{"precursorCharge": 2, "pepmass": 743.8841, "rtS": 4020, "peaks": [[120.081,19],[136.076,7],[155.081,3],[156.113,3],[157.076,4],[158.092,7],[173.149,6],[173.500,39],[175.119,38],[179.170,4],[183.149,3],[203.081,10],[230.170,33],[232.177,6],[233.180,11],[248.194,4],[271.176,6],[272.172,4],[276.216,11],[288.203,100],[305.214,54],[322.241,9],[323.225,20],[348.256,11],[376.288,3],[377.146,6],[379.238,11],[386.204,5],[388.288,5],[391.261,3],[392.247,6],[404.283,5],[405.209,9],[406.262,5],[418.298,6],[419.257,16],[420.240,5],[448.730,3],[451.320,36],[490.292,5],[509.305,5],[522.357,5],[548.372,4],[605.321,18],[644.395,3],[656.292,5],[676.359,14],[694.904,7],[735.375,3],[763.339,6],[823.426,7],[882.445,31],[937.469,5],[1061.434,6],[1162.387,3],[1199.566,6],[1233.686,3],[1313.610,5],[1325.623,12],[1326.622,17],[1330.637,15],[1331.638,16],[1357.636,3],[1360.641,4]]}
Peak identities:
y1: 175.119
y2: 288.203
y7: 882.445
b1: 419.257
b2: 490.292
b3: 605.321
b4: 676.359
b5: 823.426
b6: 937.469
b8: 1199.566
y1-NH3: 158.092
y2-NH3: 271.176
y3-NH3: 386.204
a1: 391.261
prec-NH3++: 735.375
internal-NFD: 377.146
immonium F: 120.081
cleaved tag: 305.214
Suggested sequence: (tmtpro)-NADAFNFDLR - high
Calculated monoisotopic mass: 1485.7537 Da; Error: -0.0 ppm; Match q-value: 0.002; Order not shown by the fragments: F7-D8

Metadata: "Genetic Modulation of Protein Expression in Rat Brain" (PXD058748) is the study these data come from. The sample originates from Rattus norvegicus. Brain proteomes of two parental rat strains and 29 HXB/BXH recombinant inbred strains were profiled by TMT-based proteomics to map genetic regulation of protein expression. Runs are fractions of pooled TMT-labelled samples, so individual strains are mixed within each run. Sample details: material: whole brain. Digestion: trypsin. The peptide ions were fragmented by HCD; the mass spectrometer was Orbitrap Fusion.